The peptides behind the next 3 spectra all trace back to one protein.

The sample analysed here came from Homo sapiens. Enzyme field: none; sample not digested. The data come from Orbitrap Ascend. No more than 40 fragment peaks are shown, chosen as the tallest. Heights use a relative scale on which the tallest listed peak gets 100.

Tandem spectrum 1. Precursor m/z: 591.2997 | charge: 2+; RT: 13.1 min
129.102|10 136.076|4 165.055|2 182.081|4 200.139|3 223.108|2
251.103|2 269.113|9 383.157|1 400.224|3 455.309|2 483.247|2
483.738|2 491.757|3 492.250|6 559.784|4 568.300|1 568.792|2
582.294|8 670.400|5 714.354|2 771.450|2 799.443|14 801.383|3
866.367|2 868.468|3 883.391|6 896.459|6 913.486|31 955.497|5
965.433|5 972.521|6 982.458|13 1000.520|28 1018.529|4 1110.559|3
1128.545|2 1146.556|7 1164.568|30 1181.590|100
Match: AKVRSQENSY
P(correct): 0.99
Fragment ions: imm Y 136.076; y1 182.081; b2 200.139; y2-H2O 251.103; y2 269.113; y3 383.157; b7^2+ 400.224; b4 455.309; b9-H2O^2+ 491.757; b9-NH3^2+ 492.250; p-H2O^2+ 582.294; b6 670.400; a7 771.450; b7 799.443; y7-NH3 866.367; y7 883.391; b8-NH3 896.459; b8 913.486; y8-NH3 965.433; a9 972.521; y8 982.458; b9 1000.520; y9 1110.559; p 1181.590

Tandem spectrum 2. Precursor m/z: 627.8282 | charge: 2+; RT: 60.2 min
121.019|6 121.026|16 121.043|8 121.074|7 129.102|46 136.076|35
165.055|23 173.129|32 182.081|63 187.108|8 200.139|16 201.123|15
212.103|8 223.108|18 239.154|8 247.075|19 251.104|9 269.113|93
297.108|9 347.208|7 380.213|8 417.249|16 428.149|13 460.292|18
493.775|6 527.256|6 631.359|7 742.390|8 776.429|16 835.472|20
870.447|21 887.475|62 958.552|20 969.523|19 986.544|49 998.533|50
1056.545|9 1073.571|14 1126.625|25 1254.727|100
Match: AKFLGNQQVSY
P(correct): 0.98
Fragment ions: imm Y 136.076; y1 182.081; internal VS 187.108; b2 200.139; y2-H2O 251.104; y2 269.113; b3 347.208; b7^2+ 380.213; b4 460.292; b9^2+ 493.775; b6 631.359; b7-NH3 742.390; b8-NH3 870.447; b8 887.475; a9 958.552; b9-NH3 969.523; b9 986.544; b10-NH3 1056.545; b10 1073.571

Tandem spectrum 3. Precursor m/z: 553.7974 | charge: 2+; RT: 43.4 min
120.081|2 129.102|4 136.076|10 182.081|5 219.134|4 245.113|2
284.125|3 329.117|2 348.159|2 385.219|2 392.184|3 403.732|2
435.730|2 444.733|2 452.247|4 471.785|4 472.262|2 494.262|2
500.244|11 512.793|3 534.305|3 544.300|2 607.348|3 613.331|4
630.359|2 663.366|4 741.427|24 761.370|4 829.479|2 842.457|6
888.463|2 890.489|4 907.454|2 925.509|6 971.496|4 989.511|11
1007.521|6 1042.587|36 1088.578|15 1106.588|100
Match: RLDDLKM[+15.9949]TV
P(correct): 0.99
Fragment ions: y2 219.134; y3-H2O 348.159; b3 385.219; b7-H2O^2+ 435.730; b7^2+ 444.733; y4 494.262; b4 500.244; y5 607.348; b5 613.331; b6 741.427; b7 888.463; b8-CH4SO 925.509; b8-H2O 971.496; b8 989.511; p 1106.588

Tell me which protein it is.
Laminin subunit gamma-2 (LAMC2, Q13753).

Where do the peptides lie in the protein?
AKFLGNQQVSY (255-265), AKVRSQENSY (682-691), RLDDLKMTV (694-702).

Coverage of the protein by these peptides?
In residues: 30 of 1193, or 3%.